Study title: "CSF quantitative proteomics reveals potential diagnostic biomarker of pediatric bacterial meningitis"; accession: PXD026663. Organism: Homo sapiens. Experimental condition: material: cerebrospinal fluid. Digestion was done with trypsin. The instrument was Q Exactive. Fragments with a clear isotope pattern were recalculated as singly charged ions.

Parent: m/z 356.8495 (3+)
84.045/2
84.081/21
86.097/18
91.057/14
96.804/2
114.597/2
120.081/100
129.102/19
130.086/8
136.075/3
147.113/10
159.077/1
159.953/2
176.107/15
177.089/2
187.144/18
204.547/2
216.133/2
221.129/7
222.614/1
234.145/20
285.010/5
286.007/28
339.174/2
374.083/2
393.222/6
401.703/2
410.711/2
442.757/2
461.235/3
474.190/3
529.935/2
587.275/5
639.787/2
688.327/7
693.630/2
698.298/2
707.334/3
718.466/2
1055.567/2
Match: FTISRN[Deamidated]DSK
Confidence in the match: 80%
Other contenders: FTISRDDSK (confidence 10%)
Precursor neutral mass: 1067.527 Da
What each peak is under the best match: y1+ 147.113; y2+ 234.145; y6+ 707.334; y7++ 410.711; y8++ 461.235; y1-H2O+ 129.102; y1-NH3+ 130.086; y2-H2O+ 216.133; y7-H2O++ 401.703; a2+ 221.129; internal SRN[Deamidated]D 474.190; imm K-NH3 84.081; imm L/I 86.097; imm F 120.081